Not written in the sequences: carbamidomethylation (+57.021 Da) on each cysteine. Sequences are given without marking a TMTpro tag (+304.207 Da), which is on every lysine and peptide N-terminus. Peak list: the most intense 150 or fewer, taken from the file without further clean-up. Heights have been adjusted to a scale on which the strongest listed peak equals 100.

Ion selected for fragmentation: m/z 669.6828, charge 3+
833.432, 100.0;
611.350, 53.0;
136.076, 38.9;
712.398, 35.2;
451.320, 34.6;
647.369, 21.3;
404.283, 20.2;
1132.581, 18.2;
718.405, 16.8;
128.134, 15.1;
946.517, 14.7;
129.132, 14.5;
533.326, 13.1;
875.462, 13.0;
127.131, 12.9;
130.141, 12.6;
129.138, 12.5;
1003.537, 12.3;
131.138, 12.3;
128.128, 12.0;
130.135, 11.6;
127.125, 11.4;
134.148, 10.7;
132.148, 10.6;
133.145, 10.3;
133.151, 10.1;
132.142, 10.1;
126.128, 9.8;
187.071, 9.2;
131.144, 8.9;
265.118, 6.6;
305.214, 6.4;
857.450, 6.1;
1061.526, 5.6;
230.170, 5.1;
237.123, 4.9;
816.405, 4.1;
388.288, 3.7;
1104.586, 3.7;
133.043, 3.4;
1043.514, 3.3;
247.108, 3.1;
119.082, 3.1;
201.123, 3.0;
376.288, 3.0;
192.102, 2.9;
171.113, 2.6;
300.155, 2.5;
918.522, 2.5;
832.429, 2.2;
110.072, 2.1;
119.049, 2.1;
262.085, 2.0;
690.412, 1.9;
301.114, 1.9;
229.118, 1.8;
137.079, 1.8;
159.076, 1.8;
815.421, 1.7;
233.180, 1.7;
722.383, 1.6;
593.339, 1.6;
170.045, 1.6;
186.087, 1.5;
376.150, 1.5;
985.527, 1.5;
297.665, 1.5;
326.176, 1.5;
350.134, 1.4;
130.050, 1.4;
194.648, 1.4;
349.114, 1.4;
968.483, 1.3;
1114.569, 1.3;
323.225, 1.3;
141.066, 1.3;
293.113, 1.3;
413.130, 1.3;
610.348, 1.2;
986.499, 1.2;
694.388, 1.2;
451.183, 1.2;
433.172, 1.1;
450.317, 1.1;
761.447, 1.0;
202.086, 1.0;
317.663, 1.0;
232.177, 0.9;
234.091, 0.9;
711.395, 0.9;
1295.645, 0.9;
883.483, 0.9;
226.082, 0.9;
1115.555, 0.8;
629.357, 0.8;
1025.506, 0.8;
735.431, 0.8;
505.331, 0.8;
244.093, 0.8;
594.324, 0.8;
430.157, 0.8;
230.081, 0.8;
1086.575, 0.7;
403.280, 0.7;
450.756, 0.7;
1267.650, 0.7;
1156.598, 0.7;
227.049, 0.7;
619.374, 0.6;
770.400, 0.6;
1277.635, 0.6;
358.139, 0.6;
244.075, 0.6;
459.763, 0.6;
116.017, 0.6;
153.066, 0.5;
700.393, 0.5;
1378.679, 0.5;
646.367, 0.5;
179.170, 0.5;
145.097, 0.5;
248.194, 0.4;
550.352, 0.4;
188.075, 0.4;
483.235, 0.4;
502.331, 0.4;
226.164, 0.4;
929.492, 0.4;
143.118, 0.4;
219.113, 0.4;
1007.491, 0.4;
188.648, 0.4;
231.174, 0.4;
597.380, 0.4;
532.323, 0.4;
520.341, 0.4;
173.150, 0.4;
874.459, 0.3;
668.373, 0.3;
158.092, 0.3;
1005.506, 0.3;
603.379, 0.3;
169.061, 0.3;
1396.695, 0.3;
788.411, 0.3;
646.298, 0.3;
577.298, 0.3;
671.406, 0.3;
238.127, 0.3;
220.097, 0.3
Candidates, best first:
1. VENADIGEYTCK: very high, 99%
Elemental formula: C74[13C]14H141N17[15N]4O29S | Mass error: -0.5 ppm | Explained intensity: 91% | Bonds covered: 11 of 11 | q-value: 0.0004 | Protein: Titin (TTN, A0A9F5I8Y1) | Organism: Python bivittatus
Annotation: 833.432 b5, 611.350 y2, 136.076 Y immonium, 712.398 y3, 451.320 y1, 647.369 b3, 404.283 b1, 1132.581 b8, 718.405 b4, 128.134 reporter ion, 946.517 b6, 129.132 reporter ion, 533.326 b2, 875.462 y4, 127.131 reporter ion, 130.141 reporter ion, 129.138 reporter ion, 1003.537 b7, 131.138 reporter ion, 128.128 reporter ion, 130.135 reporter ion, 127.125 reporter ion, 134.148 reporter ion, 132.148 reporter ion, 133.145 reporter ion, 133.151 reporter ion, 132.142 reporter ion, 126.128 reporter ion, 187.071 int AD, 131.144 reporter ion, 265.118 int YT, 305.214 intact tag, 857.450 y4-H2O, 1061.526 y6, 237.123 int YT-CO, 816.405 b5-NH3, 1104.586 a8, 133.043 C(cam) immonium, 1043.514 y6-H2O, 247.108 int YT-H2O, 201.123 int DI-CO, 376.288 a1, 171.113 int IG, 300.155 int ADI, 918.522 a6, 262.085 int TC, 690.412 a4, 301.114 int NAD, 229.118 int DI, 137.079 Y immonium isotope, 159.076 int AD-CO, 815.421 b5-H2O, 593.339 y2-H2O, 186.087 int NA, 985.527 b7-H2O, 297.665 y2-NH3++, 350.134 int GEY, 1114.569 b8-H2O, 293.113 int EY, 694.388 y3-H2O, 451.183 int GEYT, 234.091 int TC-CO, 1295.645 b9, 226.082 int EN-H2O, 1115.555 b8-NH3, 629.357 b3-H2O, 505.331 a2, 244.093 int EN, 594.324 y2-NH3, 430.157 int ENAD, 1267.650 a9, 1156.598 y7-H2O, 619.374 a3, 1277.635 b9-H2O, 244.075 int TC-H2O, 700.393 b4-H2O, 1378.679 b10-H2O, 188.075 int AD isotope, 226.164 y1++, 929.492 b6-NH3, 143.118 int IG-CO, 158.092 int NA-CO, 1396.695 b10, 238.127 int YT-CO isotope

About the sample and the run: Taxon: Python bivittatus. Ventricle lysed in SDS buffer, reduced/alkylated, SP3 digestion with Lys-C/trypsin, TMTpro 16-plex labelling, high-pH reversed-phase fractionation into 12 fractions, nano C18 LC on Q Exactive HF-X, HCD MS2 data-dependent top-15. Conditions of this sample: material: heart ventricle tissue; mixed: pooled feeding timepoints (TMT multiplex). The proteins had been digested by trypsin. Measured on Q Exactive HF-X. Fragment m/z values are singly charged equivalents where a charge could be assigned, and as recorded otherwise.